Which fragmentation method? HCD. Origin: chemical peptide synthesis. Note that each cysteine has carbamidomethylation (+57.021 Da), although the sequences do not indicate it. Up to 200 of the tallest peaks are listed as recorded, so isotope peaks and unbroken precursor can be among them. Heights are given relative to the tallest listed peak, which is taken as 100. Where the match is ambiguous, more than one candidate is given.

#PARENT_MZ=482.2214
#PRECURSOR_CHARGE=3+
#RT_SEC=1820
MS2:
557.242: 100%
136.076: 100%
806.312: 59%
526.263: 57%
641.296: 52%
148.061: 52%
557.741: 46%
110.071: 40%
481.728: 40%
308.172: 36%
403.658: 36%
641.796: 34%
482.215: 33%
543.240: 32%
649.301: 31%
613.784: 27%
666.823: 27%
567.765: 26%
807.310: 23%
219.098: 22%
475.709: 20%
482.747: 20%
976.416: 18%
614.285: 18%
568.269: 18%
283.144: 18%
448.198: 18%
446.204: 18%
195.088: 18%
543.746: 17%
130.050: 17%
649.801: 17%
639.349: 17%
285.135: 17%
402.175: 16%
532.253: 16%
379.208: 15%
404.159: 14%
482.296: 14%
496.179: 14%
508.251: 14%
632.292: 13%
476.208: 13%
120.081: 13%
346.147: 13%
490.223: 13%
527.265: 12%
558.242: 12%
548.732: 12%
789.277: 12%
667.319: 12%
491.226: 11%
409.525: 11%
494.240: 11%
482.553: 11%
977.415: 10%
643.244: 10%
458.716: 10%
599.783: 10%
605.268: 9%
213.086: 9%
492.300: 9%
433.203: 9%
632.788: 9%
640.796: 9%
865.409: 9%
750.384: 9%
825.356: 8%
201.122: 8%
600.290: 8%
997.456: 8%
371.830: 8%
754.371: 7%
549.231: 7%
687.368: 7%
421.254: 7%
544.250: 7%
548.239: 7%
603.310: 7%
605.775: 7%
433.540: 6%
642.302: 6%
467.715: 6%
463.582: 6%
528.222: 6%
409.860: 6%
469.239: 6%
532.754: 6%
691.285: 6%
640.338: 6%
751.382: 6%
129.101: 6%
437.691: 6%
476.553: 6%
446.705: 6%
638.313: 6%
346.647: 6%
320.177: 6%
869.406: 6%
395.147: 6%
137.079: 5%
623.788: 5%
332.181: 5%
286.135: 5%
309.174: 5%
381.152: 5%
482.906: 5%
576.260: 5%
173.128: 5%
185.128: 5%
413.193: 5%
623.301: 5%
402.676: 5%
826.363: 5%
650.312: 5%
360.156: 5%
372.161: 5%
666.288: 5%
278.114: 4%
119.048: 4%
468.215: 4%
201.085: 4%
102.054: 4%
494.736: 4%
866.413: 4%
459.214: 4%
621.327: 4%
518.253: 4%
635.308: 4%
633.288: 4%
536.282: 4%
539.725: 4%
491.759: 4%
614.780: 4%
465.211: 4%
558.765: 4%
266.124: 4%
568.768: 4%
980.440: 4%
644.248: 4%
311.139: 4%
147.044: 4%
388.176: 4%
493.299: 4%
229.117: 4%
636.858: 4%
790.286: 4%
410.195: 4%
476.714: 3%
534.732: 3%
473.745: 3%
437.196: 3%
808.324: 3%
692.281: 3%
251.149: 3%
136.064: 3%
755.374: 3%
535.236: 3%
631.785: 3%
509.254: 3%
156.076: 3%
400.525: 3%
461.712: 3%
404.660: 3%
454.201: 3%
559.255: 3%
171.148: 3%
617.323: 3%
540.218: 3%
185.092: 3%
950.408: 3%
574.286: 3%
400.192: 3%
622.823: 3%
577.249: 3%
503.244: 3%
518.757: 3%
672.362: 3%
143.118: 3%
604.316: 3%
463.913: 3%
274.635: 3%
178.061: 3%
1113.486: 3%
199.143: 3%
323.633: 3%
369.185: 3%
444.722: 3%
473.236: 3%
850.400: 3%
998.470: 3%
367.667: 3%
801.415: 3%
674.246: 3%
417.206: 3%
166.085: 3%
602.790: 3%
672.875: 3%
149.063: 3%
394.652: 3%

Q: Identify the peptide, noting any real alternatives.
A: YFHQDDIGHLAE
Confidence: confident

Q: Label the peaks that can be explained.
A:
y1 148.061
y2 219.098
y3 332.181
y4 469.239
y5 526.263
y6 639.349
y6++ 320.177
y7 754.371
y8 869.406
y9 997.456
y10++ 567.765
y11++ 641.296
b2 311.139
b3 448.198
b4 576.260
b5 691.285
b5++ 346.147
b6 806.312
b6++ 403.658
b8 976.416
b9 1113.486
b9++ 557.242
b10++ 613.784
b11++ 649.301
y1-H2O 130.050
y2-H2O 201.085
y5-H2O 508.251
y6-H2O 621.327
y9-NH3 980.440
y9-H2O++ 490.223
y10-H2O++ 558.765
y10-NH3++ 559.255
y11-H2O++ 632.292
b6-NH3 789.277
b6-H2O++ 394.652
b6-NH3++ 395.147
b9-H2O++ 548.239
b9-NH3++ 548.732
b10-NH3++ 605.268
b11-NH3++ 640.796
a2 283.144
prec-NH3+++ 476.553
int(LA) 185.128
int(GH) 195.088
int(DI-CO) 201.122
int(DI) 229.117
int(HL) 251.149
int(HQ) 266.124
int(FH) 285.135
int(IGH) 308.172
int(GHLA) 379.208
int(HQD) 381.152
int(FHQ) 413.193
int(IGHL) 421.254
int(HQDD) 496.179
int(FHQD) 528.222
immonium E 102.054
immonium H 110.071
immonium F 120.081
immonium Y 136.076
immonium Y isotope 137.079
y1 isotope 149.063
int(IGH) isotope 309.174
b5++ isotope 346.647
b6++ isotope 404.159
b6++ 2nd isotope 404.660
y5-H2O isotope 509.254
y5 isotope 527.265
b9-NH3++ isotope 549.231
b9++ isotope 557.741
b9++ 2nd isotope 558.242
y10++ isotope 568.269
y10++ 2nd isotope 568.768
b10-NH3++ isotope 605.775
b10++ isotope 614.285
y11++ isotope 641.796
y11++ 2nd isotope 642.302
b11++ isotope 649.801
y7 isotope 755.374
b6-NH3 isotope 790.286
b6 isotope 807.310
b8 isotope 977.415

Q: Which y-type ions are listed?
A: y1, y2, y3, y4, y5, y6, y7, y8, y9, y10 and y11.

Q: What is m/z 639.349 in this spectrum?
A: m/z 639.349 is labelled y6, which refers to the last 6 residues (IGHLAE), charge 1+.